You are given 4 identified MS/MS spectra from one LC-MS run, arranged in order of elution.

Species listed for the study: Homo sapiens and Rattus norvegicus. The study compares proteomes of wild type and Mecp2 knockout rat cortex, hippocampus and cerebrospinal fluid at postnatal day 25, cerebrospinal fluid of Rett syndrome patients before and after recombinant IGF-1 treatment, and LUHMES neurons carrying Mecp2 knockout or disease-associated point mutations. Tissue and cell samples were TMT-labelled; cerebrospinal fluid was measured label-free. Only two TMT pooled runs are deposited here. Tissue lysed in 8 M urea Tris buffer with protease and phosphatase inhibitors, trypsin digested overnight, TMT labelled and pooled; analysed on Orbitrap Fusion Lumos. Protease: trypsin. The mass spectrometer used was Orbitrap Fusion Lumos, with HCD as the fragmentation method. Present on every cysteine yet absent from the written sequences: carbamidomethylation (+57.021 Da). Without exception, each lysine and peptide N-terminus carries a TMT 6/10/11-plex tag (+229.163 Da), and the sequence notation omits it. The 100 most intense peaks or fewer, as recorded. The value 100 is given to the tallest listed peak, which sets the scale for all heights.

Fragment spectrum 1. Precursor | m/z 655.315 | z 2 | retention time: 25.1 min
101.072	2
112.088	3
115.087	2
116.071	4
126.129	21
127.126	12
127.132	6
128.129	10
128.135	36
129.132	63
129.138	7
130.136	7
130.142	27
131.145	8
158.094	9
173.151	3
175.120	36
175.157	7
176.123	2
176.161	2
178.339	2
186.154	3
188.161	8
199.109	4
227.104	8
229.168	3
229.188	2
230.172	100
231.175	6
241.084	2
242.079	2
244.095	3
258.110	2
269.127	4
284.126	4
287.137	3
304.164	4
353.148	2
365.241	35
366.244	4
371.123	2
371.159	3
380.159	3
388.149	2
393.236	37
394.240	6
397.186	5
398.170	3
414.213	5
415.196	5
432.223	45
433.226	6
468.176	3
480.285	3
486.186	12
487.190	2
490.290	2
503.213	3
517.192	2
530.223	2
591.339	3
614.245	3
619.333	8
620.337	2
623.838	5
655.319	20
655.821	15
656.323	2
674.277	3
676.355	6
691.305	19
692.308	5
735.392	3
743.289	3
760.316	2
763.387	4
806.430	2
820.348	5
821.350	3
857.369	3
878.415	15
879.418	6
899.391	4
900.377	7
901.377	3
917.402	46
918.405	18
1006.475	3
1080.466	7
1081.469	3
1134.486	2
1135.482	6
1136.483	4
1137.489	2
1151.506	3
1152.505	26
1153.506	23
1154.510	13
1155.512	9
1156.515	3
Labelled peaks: 175.12 (y1 +R), 304.16 (y2 +E), 432.22 (y3 +Q), 691.31 (y6 +GSD), 820.35 (y7 +E), 917.40 (y8 +P), 393.24 (b1 +Y), 490.29 (b2 +P), 619.33 (b3 +E), 676.36 (b4 +G), 763.39 (b5 +S), 878.42 (b6 +D), 1006.48 (b7 +Q), 158.09 (y1-NH3), 287.14 (y2-NH3), 414.21 (y3-H2O), 415.20 (y3-NH3), 530.22 (y4-NH3), 674.28 (y6-NH3), 899.39 (y8-H2O), 900.38 (y8-NH3), 365.24 (a1), 591.34 (a3), 735.39 (a5), 655.32 (precursor^2), 199.11 (internal PE-CO), 227.10 (internal PE), 244.10 (internal DQ), 258.11 (internal QE), 284.13 (internal PEG), 371.16 (internal PEGS), 388.15 (internal GSDQ), 486.19 (internal PEGSD), 614.25 (internal PEGSDQ), 101.07 (immonium Q), 112.09 (immonium R-NH3), 230.17 (whole tag), 126.13 (tag reporter), 127.13 (tag reporter), 127.13 (tag reporter), 128.13 (tag reporter), 128.14 (tag reporter), 129.13 (tag reporter), 129.14 (tag reporter), 130.14 (tag reporter), 130.14 (tag reporter), 131.15 (tag reporter), 176.12 (y1 M+1), 231.18 (whole tag M+1), 366.24 (a1 M+1), 394.24 (b1 M+1), 433.23 (y3 M+1), 487.19 (internal PEGSD M+1), 620.34 (b3 M+1), 655.82 (precursor^2 M+1), 656.32 (precursor^2 M+2), 692.31 (y6 M+1), 821.35 (y7 M+1), 879.42 (b6 M+1), 901.38 (y8-NH3 M+1), 918.41 (y8 M+1)
Potential peptides:
- YPEGSDQER	high
Monoisotopic mass: 1308.6149 Da
Protein's organism: Homo sapiens

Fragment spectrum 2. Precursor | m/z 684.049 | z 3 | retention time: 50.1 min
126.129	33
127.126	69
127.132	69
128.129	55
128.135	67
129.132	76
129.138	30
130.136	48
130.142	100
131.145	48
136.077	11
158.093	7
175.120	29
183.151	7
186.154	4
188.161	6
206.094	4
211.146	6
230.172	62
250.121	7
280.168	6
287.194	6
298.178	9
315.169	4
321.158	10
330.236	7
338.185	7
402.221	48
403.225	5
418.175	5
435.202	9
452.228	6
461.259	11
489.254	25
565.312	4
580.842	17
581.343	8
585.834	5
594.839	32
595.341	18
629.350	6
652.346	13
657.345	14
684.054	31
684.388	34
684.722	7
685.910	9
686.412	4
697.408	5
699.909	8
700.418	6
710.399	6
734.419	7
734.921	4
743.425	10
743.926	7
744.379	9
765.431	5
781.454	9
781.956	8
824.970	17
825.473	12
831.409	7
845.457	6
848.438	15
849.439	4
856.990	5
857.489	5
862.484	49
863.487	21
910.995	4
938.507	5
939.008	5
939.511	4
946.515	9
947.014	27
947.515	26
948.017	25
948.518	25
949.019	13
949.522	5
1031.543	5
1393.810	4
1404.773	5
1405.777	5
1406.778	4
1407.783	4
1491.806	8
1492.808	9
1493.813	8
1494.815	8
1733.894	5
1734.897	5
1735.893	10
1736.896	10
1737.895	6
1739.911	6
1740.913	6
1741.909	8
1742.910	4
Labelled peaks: 175.12 (y1 +R), 338.19 (y2 +Y), 452.23 (y3 +N), 565.31 (y4 +I), 652.35 (y5 +S), 765.43 (y6 +I), 862.48 (y7 +P), 1393.81 (y10 +SSK), 697.41 (y10^2), 781.45 (y12^2 +PA), 824.97 (y13^2 +S), 287.19 (b1 +G), 402.22 (b2 +D), 489.25 (b3 +S), 657.35 (b5 +PA), 744.38 (b6 +S), 831.41 (b7 +S), 594.84 (b8^2 +K), 699.91 (b10^2 +PI), 743.43 (b11^2 +S), 856.99 (b13^2 +IN), 158.09 (y1-NH3), 321.16 (y2-NH3), 435.20 (y3-NH3), 845.46 (y7-NH3), 585.83 (b8-H2O^2), 734.42 (b11-H2O^2), 461.26 (a3), 629.35 (a5), 684.05 (precursor^3), 183.15 (internal PI-CO), 211.15 (internal PI), 280.17 (internal PIS-H2O), 298.18 (internal PIS), 315.17 (internal SIN), 136.08 (immonium Y), 230.17 (whole tag), 126.13 (tag reporter), 127.13 (tag reporter), 127.13 (tag reporter), 128.13 (tag reporter), 128.14 (tag reporter), 129.13 (tag reporter), 129.14 (tag reporter), 130.14 (tag reporter), 130.14 (tag reporter), 131.15 (tag reporter), 403.23 (b2 M+1), 595.34 (b8^2 M+1), 684.39 (precursor^3 M+1), 684.72 (precursor^3 M+2), 734.92 (b11-H2O^2 M+1), 743.93 (b11^2 M+1), 781.96 (y12^2 M+1), 825.47 (y13^2 M+1), 857.49 (b13^2 M+1), 863.49 (y7 M+1)
Potential peptides:
- GDSPASSKPISINYR	high
Monoisotopic mass: 2049.1260 Da
Protein's organism: Homo sapiens

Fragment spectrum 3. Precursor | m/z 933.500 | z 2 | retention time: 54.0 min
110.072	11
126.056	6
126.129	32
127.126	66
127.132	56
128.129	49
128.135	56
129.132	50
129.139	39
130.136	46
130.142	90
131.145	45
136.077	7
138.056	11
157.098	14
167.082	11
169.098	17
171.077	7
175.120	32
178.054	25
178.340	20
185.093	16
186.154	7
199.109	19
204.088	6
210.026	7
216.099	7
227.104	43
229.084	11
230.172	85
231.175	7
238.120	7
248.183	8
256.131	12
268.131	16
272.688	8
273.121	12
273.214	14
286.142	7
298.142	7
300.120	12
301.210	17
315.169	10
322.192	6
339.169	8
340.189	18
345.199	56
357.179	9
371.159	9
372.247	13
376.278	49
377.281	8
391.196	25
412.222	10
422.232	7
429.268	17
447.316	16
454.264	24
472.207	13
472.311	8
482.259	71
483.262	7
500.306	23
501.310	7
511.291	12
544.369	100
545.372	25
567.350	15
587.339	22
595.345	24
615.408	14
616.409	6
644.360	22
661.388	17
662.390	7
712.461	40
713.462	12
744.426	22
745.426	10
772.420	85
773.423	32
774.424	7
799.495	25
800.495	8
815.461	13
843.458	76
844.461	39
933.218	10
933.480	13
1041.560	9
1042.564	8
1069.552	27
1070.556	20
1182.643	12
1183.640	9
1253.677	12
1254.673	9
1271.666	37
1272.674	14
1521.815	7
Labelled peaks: 175.12 (y1 +R), 391.20 (y3 +TD), 1271.67 (y12), 1521.82 (y14 +HL), 345.20 (b1 +D), 482.26 (b2 +H), 595.35 (b3 +L), 273.12 (y2-NH3), 454.26 (a2), 567.35 (a3), 315.17 (internal VSQ), 412.22 (internal PVSQ), 511.29 (internal PVSQV), 110.07 (immonium H), 230.17 (whole tag), 126.13 (tag reporter), 127.13 (tag reporter), 127.13 (tag reporter), 128.13 (tag reporter), 128.14 (tag reporter), 129.13 (tag reporter), 129.14 (tag reporter), 130.14 (tag reporter), 130.14 (tag reporter), 131.15 (tag reporter), 231.18 (whole tag M+1), 483.26 (b2 M+1), 1272.67 (y12 M+1)
Potential peptides:
- DHLPVSQVVVGDTDR	high
Monoisotopic mass: 1864.9846 Da

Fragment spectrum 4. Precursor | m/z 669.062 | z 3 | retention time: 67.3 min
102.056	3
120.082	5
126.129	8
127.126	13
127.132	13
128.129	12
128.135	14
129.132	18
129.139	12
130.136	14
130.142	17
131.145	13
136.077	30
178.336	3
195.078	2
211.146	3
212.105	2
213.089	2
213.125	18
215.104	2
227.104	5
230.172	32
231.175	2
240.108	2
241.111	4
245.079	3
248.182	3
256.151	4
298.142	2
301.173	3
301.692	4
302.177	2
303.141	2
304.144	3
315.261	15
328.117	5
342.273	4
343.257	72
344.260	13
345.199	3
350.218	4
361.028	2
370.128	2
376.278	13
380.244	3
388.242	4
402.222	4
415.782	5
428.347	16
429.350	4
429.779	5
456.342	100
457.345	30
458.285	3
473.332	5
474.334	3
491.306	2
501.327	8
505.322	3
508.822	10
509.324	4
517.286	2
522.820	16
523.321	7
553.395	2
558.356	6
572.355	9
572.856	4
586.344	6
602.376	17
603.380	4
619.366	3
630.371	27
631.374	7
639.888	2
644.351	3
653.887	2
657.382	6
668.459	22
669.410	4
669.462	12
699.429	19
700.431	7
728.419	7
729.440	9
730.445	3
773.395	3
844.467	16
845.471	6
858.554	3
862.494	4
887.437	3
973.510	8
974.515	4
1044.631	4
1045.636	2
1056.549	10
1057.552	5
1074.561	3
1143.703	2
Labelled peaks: 376.28 (y1 +K), 505.32 (y2 +E), 602.38 (y3 +P), 301.69 (y3^2), 699.43 (y4 +P), 350.22 (y4^2), 862.49 (y5 +Y), 402.22 (b2 +GD), 380.24 (b3^2 +K), 858.55 (b4 +V), 429.78 (b4^2), 1044.63 (b5 +W), 522.82 (b5^2), 1143.70 (b6 +V), 572.36 (b6^2), 653.89 (b7^2 +Y), 102.06 (immonium E), 136.08 (immonium Y), 230.17 (whole tag), 126.13 (tag reporter), 127.13 (tag reporter), 127.13 (tag reporter), 128.13 (tag reporter), 128.14 (tag reporter), 129.13 (tag reporter), 129.14 (tag reporter), 130.14 (tag reporter), 130.14 (tag reporter), 131.15 (tag reporter), 231.18 (whole tag M+1), 523.32 (b5^2 M+1), 572.86 (b6^2 M+1), 603.38 (y3 M+1), 700.43 (y4 M+1), 1045.64 (b5 M+1)
Potential peptides:
- GDKVWVYPPEK	high
Monoisotopic mass: 2004.1653 Da
Protein's organism: Homo sapiens